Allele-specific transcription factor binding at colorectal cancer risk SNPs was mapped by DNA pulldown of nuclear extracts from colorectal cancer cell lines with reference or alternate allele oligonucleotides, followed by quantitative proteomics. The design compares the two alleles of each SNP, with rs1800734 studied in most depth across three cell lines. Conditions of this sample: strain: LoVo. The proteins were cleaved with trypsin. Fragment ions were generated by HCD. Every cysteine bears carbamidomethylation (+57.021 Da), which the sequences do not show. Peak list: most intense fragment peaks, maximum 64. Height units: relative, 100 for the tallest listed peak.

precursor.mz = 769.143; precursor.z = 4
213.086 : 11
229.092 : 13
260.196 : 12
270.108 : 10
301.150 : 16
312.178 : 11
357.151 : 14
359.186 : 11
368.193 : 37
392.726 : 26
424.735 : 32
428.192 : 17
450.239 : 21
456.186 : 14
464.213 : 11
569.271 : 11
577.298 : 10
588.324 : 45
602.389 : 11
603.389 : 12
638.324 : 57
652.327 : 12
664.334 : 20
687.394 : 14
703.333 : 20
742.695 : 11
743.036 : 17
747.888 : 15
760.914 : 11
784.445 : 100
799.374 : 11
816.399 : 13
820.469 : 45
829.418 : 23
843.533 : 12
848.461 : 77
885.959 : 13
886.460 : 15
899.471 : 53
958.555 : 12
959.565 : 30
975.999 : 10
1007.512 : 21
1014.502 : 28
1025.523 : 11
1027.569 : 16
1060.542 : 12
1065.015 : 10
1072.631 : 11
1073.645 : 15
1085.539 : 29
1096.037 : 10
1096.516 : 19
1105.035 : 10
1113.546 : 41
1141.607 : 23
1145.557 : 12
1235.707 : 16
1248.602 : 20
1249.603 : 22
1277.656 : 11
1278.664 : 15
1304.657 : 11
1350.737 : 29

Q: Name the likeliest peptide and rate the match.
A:
#1 GRPPTEPLPDGWIMTFHNSGVPVYLHR 99%

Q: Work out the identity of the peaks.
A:
internal-PD: 213.086
internal-PDG: 270.108
y2: 312.178
b7-H2O²⁺: 359.186
b7²⁺: 368.193
y6²⁺: 392.726
b8²⁺: 424.735
internal-PDGW: 456.186
internal-PDGWI: 569.271
y4: 588.324
b6: 638.324
b12²⁺: 652.327
y5: 687.394
y19³⁺: 742.695
y6: 784.445
b15-NH3²⁺: 816.399
a8: 820.469
y14²⁺: 829.418
b8: 848.461
y15²⁺: 885.959
y15²⁺+i: 886.460
y17²⁺: 1007.512
y9: 1027.569
b10: 1060.542
y18²⁺: 1065.015
y19-NH3²⁺: 1105.035
y19²⁺: 1113.546
y10: 1141.607
b21²⁺: 1145.557
y11: 1278.664
Probably co-isolated: GKDYLDQLTQILK/2 at m/z 767.93, with y2 260.196, b3 301.150, b4 464.213, b5 577.298, y5 602.389, y7 843.533, y8 958.555